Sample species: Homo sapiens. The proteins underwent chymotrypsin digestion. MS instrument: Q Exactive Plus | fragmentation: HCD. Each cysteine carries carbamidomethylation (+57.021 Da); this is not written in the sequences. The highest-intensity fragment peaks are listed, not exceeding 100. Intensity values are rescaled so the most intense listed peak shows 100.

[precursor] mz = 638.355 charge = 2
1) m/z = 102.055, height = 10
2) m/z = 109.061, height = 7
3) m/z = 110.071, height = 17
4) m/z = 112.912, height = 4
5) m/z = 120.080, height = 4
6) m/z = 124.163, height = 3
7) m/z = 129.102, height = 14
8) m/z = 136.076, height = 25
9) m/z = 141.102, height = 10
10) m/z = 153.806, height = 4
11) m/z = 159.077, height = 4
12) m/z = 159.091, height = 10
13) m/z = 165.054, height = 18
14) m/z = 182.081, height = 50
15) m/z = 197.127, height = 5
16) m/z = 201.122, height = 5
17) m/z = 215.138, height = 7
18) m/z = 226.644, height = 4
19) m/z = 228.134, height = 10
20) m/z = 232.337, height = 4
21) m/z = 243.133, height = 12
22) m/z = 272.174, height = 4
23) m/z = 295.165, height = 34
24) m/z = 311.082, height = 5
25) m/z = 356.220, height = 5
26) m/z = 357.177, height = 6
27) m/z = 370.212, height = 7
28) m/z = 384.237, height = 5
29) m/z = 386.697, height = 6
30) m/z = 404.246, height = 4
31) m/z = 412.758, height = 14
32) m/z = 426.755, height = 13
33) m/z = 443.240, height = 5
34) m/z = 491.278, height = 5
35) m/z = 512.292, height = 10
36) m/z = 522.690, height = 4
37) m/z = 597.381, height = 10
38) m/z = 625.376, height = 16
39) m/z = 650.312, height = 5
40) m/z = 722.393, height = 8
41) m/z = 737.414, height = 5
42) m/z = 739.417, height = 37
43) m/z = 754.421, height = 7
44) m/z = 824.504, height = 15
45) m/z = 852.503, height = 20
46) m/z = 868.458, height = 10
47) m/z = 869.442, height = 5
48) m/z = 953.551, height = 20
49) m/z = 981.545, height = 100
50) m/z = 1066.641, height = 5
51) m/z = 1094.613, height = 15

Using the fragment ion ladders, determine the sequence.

With a charge of 2+, the precursor at m/z 638.355 amounts to 1274.695 Da as a neutral molecule.

b ladder, read from the N-terminal end, beginning with a proton (1.007):
b2 228.134: +227.127 = perhaps A + R, or L/I + N, or Q + V (order unknown)
b3 384.237: +156.103 = R
b4 512.292: +128.055 = Q
b5 625.376: +113.084 = L/I
b6 739.417: +114.041 = N
b7 852.503: +113.086 = L/I
b8 981.545: +129.042 = E
Whole peptide (MH+, less water) minus the last b ion: 276.15 = perhaps L/I + Y (order unknown)

Sequence with mass gaps: {227.127}RQLNLE{276.15}. Leu and Ile weigh the same, so both are written L.

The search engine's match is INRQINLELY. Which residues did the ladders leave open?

227.127 Da is IN, whose residues add up to 227.127.
276.15 Da is LY, whose residues add up to 276.147.
Whole peptide: calculated 1274.698 Da, measured 1274.695.

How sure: near certain
Marked peaks: 102.055: imm. E, 136.076: imm. Y, 182.081: y_1, 215.138: int. LE-CO, 228.134: b_2, 243.133: int. LE, 295.165: y_2, 356.220: int. LEL, 357.177: int. NLE, 370.212: b_6(2+), 384.237: b_3, 426.755: b_7(2+), 491.278: b_8(2+), 512.292: b_4, 597.381: a_5, 625.376: b_5, 722.393: b_6-NH3, 739.417: b_6, 824.504: a_7, 852.503: b_7, 953.551: a_8, 981.545: b_8